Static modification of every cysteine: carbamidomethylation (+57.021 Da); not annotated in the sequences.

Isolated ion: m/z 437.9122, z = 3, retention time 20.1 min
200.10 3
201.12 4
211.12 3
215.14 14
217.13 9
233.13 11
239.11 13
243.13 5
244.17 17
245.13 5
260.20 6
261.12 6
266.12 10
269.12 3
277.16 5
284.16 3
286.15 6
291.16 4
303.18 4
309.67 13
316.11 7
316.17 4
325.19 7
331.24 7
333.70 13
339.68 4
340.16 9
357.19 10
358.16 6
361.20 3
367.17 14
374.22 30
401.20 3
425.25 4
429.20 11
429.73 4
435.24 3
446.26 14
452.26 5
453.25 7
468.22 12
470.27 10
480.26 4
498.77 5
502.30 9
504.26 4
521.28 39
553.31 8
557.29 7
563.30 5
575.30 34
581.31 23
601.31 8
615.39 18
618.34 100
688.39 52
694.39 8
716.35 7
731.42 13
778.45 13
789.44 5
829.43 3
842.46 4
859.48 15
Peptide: LTTHQIPFAQR
Est. probability: 99%
PTMs: none
Calculated monoisotopic mass: 1310.7095 Da
Precursor error: +4.0 ppm
Specificity: one end was not made by the enzyme
Residues whose order the peaks leave open: L1-T2, Q10-R11
What each peak is:
| m/z | ion |
|---|---|
| 200.10 | int AQ |
| 211.12 | int TH-CO |
| 215.14 | b2 |
| 217.13 | int PF-CO |
| 239.11 | int TH |
| 245.13 | int PF |
| 266.12 | int HQ |
| 286.15 | y2-NH3 |
| 291.16 | b5^2+ |
| 303.18 | y2 |
| 309.67 | y5^2+ |
| 316.17 | int PFA |
| 340.16 | int TTH |
| 357.19 | y3-NH3 |
| 367.17 | int THQ |
| 374.22 | y3 |
| 425.25 | a4 |
| 435.24 | b4-H2O |
| 453.25 | b4 |
| 468.22 | int TTHQ |
| 480.26 | int THQI |
| 498.77 | y8^2+ |
| 504.26 | y4-NH3 |
| 521.28 | y4 |
| 553.31 | a5 |
| 563.30 | b5-H2O |
| 581.31 | b5 |
| 601.31 | y5-NH3 |
| 618.34 | y5 |
| 694.39 | b6 |
| 731.42 | y6 |
| 842.46 | y7-NH3 |
| 859.48 | y7 |

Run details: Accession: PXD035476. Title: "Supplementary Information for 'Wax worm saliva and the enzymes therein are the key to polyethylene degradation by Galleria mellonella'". The biological source of the sample is Galleria mellonella. Conditions of this sample: material: saliva; time: larva; medium: beeswax. The protease here was trypsin. The data come from Q Exactive HF.